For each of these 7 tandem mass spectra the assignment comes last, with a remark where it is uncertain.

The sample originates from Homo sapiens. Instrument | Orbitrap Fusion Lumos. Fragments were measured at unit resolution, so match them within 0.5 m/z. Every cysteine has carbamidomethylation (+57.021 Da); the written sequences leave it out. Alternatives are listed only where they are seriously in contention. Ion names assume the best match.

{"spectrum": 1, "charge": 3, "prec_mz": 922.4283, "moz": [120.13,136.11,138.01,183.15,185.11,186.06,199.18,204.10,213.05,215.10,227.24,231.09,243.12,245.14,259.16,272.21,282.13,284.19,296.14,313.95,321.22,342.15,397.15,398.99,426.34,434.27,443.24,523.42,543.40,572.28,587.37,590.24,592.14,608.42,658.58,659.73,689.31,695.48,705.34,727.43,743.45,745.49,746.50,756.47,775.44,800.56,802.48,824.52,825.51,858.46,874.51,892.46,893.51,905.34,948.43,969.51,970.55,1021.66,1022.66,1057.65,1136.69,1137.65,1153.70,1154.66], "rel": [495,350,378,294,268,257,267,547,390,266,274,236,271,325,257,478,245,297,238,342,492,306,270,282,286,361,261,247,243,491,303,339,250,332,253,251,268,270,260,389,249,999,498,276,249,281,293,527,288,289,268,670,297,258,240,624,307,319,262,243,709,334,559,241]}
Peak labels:
immonium F 120.13
b2 231.09
y3 321.22
b3-H2O 342.15
y4 434.27
b4-H2O 443.24
b5-H2O 590.24
b5 608.42
b6 695.48
y7 745.49
y8-H2O 874.51
y8 892.46
y8 isotope 893.51
y9 1021.66
y9 isotope 1022.66
y10 1136.69
y10 isotope 1137.65
Likeliest peptide: ETETFSDSS[Phospho]PIEIIDEFPTLISSK
Conf.: 70%
Could also be: ETETFSDS[Phospho]SPIEIIDEFPTLISSK [15%]; ETETFS[Phospho]DSSPIEIIDEFPTLISSK [10%]
Same sequence; the site is what is uncertain.

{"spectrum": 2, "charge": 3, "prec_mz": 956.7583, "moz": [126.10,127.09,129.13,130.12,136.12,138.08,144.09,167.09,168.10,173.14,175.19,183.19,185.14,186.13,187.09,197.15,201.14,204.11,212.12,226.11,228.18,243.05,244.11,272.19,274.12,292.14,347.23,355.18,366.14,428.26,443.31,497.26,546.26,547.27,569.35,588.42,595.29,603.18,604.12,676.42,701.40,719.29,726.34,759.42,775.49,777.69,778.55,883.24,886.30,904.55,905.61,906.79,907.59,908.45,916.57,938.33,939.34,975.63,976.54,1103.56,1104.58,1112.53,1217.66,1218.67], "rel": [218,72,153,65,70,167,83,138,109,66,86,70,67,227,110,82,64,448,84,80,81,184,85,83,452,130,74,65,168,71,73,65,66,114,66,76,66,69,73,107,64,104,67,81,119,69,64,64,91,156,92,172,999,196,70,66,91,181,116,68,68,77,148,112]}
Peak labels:
y1-H2O 129.13
b2-H2O 226.11
y2-H2O 228.18
b5++ or y5++ 274.12
y3 347.23
b3-NH3 355.18
y4-NH3 443.31
b5 546.26
y5 547.27
b6 603.18
y6 676.42
b13++ 726.34
y7 775.49
b15-H3PO4++ 777.69
b16++ 883.24
y8 904.55
y8 isotope 905.61
y16++ 906.79
y9 975.63
y9 isotope 976.54
y10 1103.56
b21-H3PO4++ 1112.53
y11 1217.66
y11 isotope 1218.67
Likeliest peptide: QDKSSGAS[Phospho]SES[Phospho]VQTVNQAEVESLTVK
Conf.: 15%
Could also be: QDKSSGAS[Phospho]S[Phospho]ESVQTVNQAEVESLTVK [15%]; QDKSSGASS[Phospho]ES[Phospho]VQTVNQAEVESLTVK [10%]; QDKSSGAS[Phospho]SESVQT[Phospho]VNQAEVESLTVK [10%]
Same sequence; the site is what is uncertain.

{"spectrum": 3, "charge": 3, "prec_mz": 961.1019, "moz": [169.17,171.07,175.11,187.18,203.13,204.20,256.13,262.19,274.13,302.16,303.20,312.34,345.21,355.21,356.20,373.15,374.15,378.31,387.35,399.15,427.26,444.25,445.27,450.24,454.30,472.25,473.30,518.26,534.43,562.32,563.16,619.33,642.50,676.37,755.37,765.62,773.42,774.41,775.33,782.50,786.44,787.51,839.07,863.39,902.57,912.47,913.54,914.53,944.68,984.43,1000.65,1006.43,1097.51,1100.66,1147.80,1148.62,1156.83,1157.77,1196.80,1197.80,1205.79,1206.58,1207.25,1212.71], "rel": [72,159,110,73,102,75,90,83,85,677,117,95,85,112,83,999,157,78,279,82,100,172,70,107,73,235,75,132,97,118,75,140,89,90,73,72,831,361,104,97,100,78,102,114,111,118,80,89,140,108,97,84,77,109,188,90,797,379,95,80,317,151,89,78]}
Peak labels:
y1 175.11
b4++ 187.18
b2 203.13
y2 262.19
a3 274.13
b3 302.16
a4 345.21
b4-H2O 355.21
b4 373.15
b4 isotope 374.15
y5-NH3 or a5 444.25
b5-H2O 454.30
b5 472.25
b5 isotope 473.30
y6 518.26
y7 619.33
y8 676.37
y9-H2O 755.37
y9 773.42
y9 isotope 774.41
y10 902.57
y19-H2O++ 984.43
b19-H3PO4++ 1006.43
y21++ 1100.66
y22++ or y23-H3PO4++ 1156.83
y23++ 1205.79
Likeliest peptide: SDVAVPLTLHGYSDLDS[Phospho]EEPGTGGAASR
Conf.: 40%
Could also be: SDVAVPLTLHGYS[Phospho]DLDSEEPGTGGAASR [35%]; SDVAVPLT[Phospho]LHGYSDLDSEEPGTGGAASR [15%]; SDVAVPLTLHGY[Phospho]SDLDSEEPGTGGAASR [10%]
Same sequence; the site is what is uncertain.

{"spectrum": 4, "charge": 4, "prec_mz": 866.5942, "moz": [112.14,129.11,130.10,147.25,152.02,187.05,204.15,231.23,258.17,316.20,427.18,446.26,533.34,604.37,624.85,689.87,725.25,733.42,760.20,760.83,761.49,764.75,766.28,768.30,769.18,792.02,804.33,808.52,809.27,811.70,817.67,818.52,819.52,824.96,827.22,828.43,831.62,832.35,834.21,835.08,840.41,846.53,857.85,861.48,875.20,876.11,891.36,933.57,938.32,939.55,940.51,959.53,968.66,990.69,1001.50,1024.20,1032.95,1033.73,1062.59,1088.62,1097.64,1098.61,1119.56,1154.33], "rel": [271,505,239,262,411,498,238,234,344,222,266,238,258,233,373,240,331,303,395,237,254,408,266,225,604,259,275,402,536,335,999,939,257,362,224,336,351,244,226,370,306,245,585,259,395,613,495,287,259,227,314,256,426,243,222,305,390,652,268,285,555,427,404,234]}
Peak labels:
y1-H2O 129.11
y1 147.25
b2 187.05
y4 533.34
y5 604.37
y11++ 624.85
y6 733.42
b13++ 764.75
y7 804.33
b7-H2O or b15-H3PO4++ 809.27
y15++ 824.96
b7 827.22
b15++ 857.85
y16++ 875.20
y8 933.57
b8-H2O 938.32
y18++ 968.66
b19-H3PO4++ or y19-H2O++ 1024.20
y19++ 1032.95
y9 1062.59
y20-H2O++ 1088.62
y20++ 1097.64
y10 1119.56
Likeliest peptide: EGSS[Phospho]EKEEGEQEEGETEAEAEGEEAEAKEEK
Conf.: 55%
Could also be: EGS[Phospho]SEKEEGEQEEGETEAEAEGEEAEAKEEK [45%]
Same sequence; the site is what is uncertain.

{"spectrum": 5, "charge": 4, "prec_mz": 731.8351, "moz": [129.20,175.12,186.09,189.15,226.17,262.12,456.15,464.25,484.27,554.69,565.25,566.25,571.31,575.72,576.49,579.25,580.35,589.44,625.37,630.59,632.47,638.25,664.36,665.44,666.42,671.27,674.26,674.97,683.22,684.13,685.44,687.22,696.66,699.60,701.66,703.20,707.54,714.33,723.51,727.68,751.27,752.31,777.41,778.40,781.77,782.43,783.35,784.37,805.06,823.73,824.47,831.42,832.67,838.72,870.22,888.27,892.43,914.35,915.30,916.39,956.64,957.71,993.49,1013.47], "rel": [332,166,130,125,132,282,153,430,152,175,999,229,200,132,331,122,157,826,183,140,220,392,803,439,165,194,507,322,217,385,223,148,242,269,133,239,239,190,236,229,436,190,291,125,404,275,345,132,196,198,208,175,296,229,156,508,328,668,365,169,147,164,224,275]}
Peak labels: no assignments
Likeliest peptide: unknown

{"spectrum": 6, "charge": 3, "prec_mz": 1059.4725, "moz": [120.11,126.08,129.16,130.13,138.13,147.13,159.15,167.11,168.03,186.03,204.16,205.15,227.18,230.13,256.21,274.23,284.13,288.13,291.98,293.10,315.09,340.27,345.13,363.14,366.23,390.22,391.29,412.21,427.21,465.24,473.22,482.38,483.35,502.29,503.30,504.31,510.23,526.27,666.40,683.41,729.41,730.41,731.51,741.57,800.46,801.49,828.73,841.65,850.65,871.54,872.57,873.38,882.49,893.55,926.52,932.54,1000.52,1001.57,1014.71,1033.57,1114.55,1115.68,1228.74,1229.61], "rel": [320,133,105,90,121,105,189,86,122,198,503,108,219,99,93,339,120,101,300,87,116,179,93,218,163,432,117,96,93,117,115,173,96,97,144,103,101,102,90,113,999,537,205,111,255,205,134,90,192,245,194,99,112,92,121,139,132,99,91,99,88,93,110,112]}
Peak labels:
immonium F 120.11
y1-H2O 129.16
y1 147.13
immonium W 159.15
y2 204.16
b3-H2O 274.23
b3 291.98
b4-H2O 345.13
b4 363.14
y3 390.22
y3 isotope 391.29
y4 503.30
b5 510.23
y6 729.41
y6 isotope 730.41
y7 800.46
y8 871.54
y9 1000.52
y9 isotope 1001.57
y19-H3PO4++ 1033.57
y10 1114.55
y11 1228.74
Likeliest peptide: SGFAFSSSELLDNS[Phospho]PSEINNEAAPEIWGK
Conf.: 60%
Could also be: SGFAFSSSELLDNSPS[Phospho]EINNEAAPEIWGK [15%]; SGFAFSSS[Phospho]ELLDNSPSEINNEAAPEIWGK [5%]; SGFAFSS[Phospho]SELLDNSPSEINNEAAPEIWGK [5%]
Same sequence; the site is what is uncertain.

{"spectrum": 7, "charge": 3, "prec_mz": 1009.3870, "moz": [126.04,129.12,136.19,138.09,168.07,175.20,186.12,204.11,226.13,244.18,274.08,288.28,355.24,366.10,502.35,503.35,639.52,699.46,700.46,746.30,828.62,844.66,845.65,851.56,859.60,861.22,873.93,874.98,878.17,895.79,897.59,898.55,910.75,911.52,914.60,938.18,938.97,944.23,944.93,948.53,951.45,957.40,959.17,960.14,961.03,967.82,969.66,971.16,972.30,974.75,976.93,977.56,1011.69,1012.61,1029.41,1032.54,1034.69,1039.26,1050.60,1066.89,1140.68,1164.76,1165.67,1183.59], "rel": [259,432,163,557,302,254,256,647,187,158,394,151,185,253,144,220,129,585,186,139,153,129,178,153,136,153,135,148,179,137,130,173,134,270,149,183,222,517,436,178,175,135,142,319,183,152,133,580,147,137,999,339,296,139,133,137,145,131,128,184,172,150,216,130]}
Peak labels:
immonium Y 136.19
y1 175.20
b2-H2O 226.13
b2 244.18
y2 288.28
b3-H2O 355.24
b4 502.35
y4 503.35
y11-H3PO4++ 639.52
y6 699.46
y6 isotope 700.46
y7 828.62
b7 861.22
y8-H3PO4 897.59
b8 948.53
p-H3PO4+++ 976.93
y9-H3PO4 1011.69
y9-H3PO4 isotope 1012.61
y17-H3PO4++ 1034.69
y10-H3PO4 1140.68
b18++ 1164.76
Likeliest peptide: KDEETEESEYDS[Phospho]EHENS[Phospho]EPVTNIR
Conf.: 70%
Could also be: KDEETEES[Phospho]EYDSEHENS[Phospho]EPVTNIR [20%]
Same sequence; the site is what is uncertain.